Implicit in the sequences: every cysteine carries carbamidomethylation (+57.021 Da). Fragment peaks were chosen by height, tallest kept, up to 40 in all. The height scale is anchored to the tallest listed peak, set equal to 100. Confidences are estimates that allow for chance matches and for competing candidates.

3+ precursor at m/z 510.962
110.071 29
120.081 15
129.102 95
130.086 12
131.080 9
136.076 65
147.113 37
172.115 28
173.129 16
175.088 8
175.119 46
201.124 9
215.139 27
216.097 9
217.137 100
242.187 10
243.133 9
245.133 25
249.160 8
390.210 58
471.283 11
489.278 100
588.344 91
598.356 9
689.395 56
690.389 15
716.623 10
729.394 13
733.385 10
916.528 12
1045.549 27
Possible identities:
#1 MILKENLTVVSQR	99%
Calculated monoisotopic mass: 1529.8599 Da | Intensity explained: 62% | Organism: Streptococcus mutans | Observed mass: 1529.864 Da | Order taken from the database: M1-I2, L3-K4, S11-Q12
Assignments: [(217.137, "a2"), (489.278, "y4"), (588.344, "y5"), (390.210, "y3"), (689.395, "y6"), (175.119, "y1"), (1045.549, "y9"), (215.139, "int LT"), (245.133, "b2"), (173.129, "int TV-CO"), (729.394, "b6"), (916.528, "y8"), (242.187, "int LK"), (216.097, "int SQ"), (201.124, "int TV")]

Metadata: The sample was obtained from Streptococcus mutans serotype C. Recorded for this sample: material: cytoplasmic membrane; medium: Terleckyj defined medium; genotype: sfp deletion. Protease: trypsin. Instrument of acquisition: Q Exactive HF.